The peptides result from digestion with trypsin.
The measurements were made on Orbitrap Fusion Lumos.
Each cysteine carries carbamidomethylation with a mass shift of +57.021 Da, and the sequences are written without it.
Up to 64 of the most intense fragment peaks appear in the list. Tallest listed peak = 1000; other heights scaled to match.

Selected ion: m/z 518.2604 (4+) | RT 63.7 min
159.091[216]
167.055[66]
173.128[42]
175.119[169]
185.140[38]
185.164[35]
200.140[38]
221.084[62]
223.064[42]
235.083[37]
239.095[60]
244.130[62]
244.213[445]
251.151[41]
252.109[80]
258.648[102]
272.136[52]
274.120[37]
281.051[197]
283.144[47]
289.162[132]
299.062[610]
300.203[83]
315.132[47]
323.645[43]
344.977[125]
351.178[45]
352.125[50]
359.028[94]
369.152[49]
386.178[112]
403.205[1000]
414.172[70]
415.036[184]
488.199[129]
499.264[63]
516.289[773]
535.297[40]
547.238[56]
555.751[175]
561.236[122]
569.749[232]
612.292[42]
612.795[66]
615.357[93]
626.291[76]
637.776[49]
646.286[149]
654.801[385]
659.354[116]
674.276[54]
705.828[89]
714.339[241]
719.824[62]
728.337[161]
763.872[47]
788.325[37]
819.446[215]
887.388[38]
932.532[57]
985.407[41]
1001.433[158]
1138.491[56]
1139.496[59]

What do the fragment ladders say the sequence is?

A precursor at m/z 518.2604 with charge 4+ means a neutral mass of 2069.012 Da.

The y ladder begins at 19.018 (water plus a proton) and is read from the C-terminus:
y1 175.119: +156.101 = R
y2 289.162: +114.043 = N
y3 403.205: +114.043 = N
y4 516.289: +113.084 = L/I
y5 615.357: +99.068 = V
y7 819.446: +204.089 = a gap (could be F + G, in either order)
y8 932.532: +113.086 = L/I
What is left from the last y ion to MH+: 1137.49 = a gap, left open

Series: b; read from: N-terminus; start: a proton (1.007):
b2 244.130: +243.123 = a gap (could be D + K, or R + S, in either order)
b4 488.199: +244.069 = a gap (could be D + E, or M(+15.99) + P, in either order)
b5 674.276: +186.077 = W
b6 788.325: +114.049 = N
b7 887.388: +99.063 = V
b8 1001.433: +114.045 = N
b9 1138.491: +137.058 = H

Reading, N- to C-terminus: [gap 243.123][gap 244.069]WNVNHL[gap 204.089]VLNNR (unresolved stretches are given as masses). Any L could be I.

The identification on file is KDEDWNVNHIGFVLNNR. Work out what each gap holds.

KD weighs 243.122, for the gap of 243.123.
ED weighs 244.070, for the gap of 244.069.
GF weighs 204.090, for the gap of 204.089.
Whole peptide: calculated 2069.008 Da, measured 2069.012.

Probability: 0.99
What each peak is:
m/z 159.091: imm. W
m/z 175.119: y1
m/z 244.130: b2
m/z 251.151: HI internal
m/z 252.109: NH internal
m/z 258.648: y4 2+
m/z 272.136: y2-NH3
m/z 289.162: y2
m/z 351.178: VNH internal
m/z 386.178: y3-NH3
m/z 403.205: y3
m/z 488.199: b4
m/z 499.264: y4-NH3
m/z 516.289: y4
m/z 535.297: y9 2+
m/z 561.236: b9-NH3 2+
m/z 569.749: b9 2+
m/z 615.357: y5
m/z 626.291: b10 2+
m/z 646.286: b11-NH3 2+
m/z 654.801: b11 2+
m/z 674.276: b5
m/z 719.824: b12-NH3 2+
m/z 728.337: b12 2+
m/z 788.325: b6
m/z 819.446: y7
m/z 887.388: b7
m/z 932.532: y8
m/z 1001.433: b8
m/z 1138.491: b9
m/z 1139.496: b9 iso1